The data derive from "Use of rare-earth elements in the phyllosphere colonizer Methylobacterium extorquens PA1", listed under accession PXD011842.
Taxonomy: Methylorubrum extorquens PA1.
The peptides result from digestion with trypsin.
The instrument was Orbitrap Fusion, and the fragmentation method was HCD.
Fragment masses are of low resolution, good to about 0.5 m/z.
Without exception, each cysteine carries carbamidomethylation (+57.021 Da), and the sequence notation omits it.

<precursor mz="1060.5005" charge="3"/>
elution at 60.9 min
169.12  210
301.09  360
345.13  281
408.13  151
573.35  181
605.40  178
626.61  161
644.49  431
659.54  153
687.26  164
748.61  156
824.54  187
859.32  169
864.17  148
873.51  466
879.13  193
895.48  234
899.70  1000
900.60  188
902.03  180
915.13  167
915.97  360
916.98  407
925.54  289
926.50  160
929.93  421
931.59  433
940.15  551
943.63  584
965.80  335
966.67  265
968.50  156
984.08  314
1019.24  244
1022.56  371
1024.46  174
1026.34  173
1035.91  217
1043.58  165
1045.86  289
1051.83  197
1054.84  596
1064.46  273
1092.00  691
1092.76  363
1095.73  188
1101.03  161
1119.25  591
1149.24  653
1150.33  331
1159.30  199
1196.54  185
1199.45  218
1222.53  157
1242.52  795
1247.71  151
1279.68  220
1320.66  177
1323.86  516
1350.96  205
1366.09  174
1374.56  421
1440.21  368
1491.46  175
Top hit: DGQMTYSVDGTGPNRHIN[Deamidated]YEPSTLAEGLR - 40%; DGQMTYSVDGTGPN[Deamidated]RHINYEPSTLAEGLR - 25%
The peaks do not settle the modification site.
Observed mass: 3178.480 Da
What each peak is for the leading candidate:
169.12  210 unassigned
301.09  360 b3
345.13  281 y3
408.13  151 unassigned
573.35  181 b16(3+)
605.40  178 unassigned
626.61  161 unassigned
644.49  431 unassigned
659.54  153 unassigned
687.26  164 unassigned
748.61  156 unassigned
824.54  187 unassigned
859.32  169 b16(2+)
864.17  148 unassigned
873.51  466 unassigned
879.13  193 y15(2+)
895.48  234 unassigned
899.70  1000 unassigned
900.60  188 unassigned
902.03  180 unassigned
915.13  167 unassigned
915.97  360 unassigned
916.98  407 y25(3+)
925.54  289 y9-H2O
926.50  160 y9-H2O M+1
929.93  421 unassigned
931.59  433 unassigned
940.15  551 unassigned
943.63  584 y9
965.80  335 unassigned
966.67  265 unassigned
968.50  156 unassigned
984.08  314 unassigned
1019.24  244 unassigned
1022.56  371 y28(3+)
1024.46  174 unassigned
1026.34  173 unassigned
1035.91  217 unassigned
1043.58  165 unassigned
1045.86  289 unassigned
1051.83  197 unassigned
1054.84  596 unassigned
1064.46  273 unassigned
1092.00  691 y20(2+)
1092.76  363 unassigned
1095.73  188 unassigned
1101.03  161 unassigned
1119.25  591 b20(2+)
1149.24  653 unassigned
1150.33  331 unassigned
1159.30  199 unassigned
1196.54  185 unassigned
1199.45  218 y22(2+)
1222.53  157 unassigned
1242.52  795 y23(2+)
1247.71  151 unassigned
1279.68  220 unassigned
1320.66  177 unassigned
1323.86  516 unassigned
1350.96  205 y12
1366.09  174 unassigned
1374.56  421 y25(2+)
1440.21  368 y26(2+)
1491.46  175 unassigned